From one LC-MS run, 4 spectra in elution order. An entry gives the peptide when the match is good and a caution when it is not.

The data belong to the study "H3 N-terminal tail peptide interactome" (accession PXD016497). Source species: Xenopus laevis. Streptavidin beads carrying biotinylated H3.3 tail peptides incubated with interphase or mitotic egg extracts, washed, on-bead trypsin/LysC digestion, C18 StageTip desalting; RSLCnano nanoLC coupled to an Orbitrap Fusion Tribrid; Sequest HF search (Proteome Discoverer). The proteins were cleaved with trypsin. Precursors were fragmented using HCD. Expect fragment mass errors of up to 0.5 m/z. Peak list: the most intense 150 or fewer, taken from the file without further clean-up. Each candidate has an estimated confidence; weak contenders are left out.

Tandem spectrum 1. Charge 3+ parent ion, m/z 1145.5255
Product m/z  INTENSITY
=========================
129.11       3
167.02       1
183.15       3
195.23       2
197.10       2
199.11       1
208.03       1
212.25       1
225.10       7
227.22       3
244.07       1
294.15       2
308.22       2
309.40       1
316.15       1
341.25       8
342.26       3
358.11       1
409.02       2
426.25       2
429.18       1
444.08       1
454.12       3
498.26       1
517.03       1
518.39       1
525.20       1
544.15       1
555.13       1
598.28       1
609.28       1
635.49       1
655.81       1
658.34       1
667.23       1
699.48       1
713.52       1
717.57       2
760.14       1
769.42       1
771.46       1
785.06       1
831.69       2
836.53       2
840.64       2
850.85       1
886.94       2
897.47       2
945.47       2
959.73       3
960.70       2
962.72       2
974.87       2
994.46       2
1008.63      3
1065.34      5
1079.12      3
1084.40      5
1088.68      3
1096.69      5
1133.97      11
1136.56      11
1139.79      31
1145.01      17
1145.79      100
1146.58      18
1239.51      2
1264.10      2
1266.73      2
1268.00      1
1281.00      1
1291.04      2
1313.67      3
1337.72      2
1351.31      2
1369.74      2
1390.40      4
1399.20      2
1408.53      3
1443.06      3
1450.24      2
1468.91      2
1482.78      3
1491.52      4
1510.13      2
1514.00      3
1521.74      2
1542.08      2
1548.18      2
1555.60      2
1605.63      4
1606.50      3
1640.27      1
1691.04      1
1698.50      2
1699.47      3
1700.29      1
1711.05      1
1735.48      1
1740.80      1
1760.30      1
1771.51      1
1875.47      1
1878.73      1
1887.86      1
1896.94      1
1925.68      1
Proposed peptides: not identified

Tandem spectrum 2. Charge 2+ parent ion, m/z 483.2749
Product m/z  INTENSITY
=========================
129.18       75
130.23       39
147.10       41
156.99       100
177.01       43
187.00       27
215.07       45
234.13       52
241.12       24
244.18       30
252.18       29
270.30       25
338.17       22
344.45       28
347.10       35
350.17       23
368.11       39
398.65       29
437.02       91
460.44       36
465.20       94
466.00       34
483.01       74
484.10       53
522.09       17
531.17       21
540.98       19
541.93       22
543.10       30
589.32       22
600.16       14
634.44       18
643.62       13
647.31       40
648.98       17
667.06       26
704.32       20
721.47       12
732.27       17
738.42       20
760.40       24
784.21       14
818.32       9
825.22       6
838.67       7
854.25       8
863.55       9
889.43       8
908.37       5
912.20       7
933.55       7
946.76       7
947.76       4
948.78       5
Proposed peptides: {"LHSSPPLSK": "75%"}
Interpreted peaks: 129.18 (y1-18), 234.13 (y2), 147.10 (y1), 347.10 (y3), 338.17 (b3), 522.09 (b5), 732.27 (b7)

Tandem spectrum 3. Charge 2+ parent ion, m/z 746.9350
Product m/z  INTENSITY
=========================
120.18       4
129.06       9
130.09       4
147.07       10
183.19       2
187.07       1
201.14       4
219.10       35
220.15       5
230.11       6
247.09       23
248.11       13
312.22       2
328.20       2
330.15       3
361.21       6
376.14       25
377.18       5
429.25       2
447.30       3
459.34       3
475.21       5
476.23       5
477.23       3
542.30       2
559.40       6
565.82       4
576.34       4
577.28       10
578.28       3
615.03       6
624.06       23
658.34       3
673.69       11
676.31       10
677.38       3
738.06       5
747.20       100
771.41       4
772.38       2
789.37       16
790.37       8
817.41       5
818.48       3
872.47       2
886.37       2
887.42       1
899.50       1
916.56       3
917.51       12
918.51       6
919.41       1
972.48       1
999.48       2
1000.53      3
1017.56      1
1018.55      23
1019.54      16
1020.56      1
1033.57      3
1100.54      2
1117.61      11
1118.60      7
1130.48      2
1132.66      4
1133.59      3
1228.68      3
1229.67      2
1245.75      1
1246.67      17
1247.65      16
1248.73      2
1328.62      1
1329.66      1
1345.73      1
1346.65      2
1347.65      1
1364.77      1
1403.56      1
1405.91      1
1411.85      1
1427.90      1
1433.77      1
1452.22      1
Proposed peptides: {"DLLYTDIALVKTK": "85%"}
Share of listed intensity explained: 27%
Backbone bonds with an ion: 6 of 12
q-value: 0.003
Species: Xenopus laevis
Interpreted peaks: 376.14 (y3), 1018.55 (b9), 1019.54 (b9 isotope), 1117.61 (b10), 147.07 (y1), 129.06 (y1-18), 1118.60 (b10 isotope), 230.11 (y2-18), 377.18 (y3 isotope), 475.21 (y4), 738.06 (precursor-18^2+), 201.14 (a2), 576.34 (y10^2+), 1000.53 (b9-18), 1228.68 (b11-17), 330.15 (y6^2+), 1229.67 (b11-17 isotope), 1100.54 (b10-17), 1346.65 (b12), 1347.65 (b12 isotope), 1245.75 (b11), 1329.66 (b12-17), 1328.62 (b12-18)

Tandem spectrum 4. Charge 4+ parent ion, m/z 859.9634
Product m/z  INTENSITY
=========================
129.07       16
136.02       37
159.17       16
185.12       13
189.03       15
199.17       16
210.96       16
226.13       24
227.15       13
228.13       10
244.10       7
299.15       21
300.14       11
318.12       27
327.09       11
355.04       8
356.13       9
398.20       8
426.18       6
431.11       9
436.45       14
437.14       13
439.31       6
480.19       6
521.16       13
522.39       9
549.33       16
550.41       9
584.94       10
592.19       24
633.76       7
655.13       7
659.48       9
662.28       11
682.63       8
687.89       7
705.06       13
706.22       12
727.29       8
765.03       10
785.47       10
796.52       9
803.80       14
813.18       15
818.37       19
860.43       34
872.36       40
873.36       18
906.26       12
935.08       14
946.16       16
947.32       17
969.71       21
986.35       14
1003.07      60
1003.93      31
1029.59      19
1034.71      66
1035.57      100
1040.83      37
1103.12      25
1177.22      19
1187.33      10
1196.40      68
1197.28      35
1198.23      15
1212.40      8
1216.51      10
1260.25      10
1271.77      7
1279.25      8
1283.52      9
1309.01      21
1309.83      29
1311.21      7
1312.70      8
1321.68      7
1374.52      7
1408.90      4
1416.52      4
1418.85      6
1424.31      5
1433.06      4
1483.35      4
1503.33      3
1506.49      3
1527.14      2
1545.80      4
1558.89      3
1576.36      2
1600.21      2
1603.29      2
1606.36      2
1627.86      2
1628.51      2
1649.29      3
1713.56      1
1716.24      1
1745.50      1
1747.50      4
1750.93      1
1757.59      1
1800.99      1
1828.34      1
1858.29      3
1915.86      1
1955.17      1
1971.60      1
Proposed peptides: {"MGELTASMPKPLLPVGNRPLLWYPLNMLER": "99%"}
Share of listed intensity explained: 43%
Backbone bonds with an ion: 13 of 29
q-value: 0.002
Species: Xenopus laevis
Interpreted peaks: 1035.57 (y8), 1196.40 (y20^2+), 1034.71 (y17^2+), 1003.07 (y26^3+), 872.36 (y7), 136.02 (immonium Y), 1040.83 (y27^3+), 318.12 (b3), 1309.01 (y22^2+), 1029.59 (b10-17), 873.36 (y7 isotope), 947.32 (b18^2+), 159.17 (immonium W), 189.03 (b2), 986.35 (y16^2+), 662.28 (y5), 1187.33 (y20-18^2+), 1260.25 (y21^2+), 431.11 (b4), 1283.52 (b23^2+), 1374.52 (y23^2+), 1408.90 (y24-18^2+)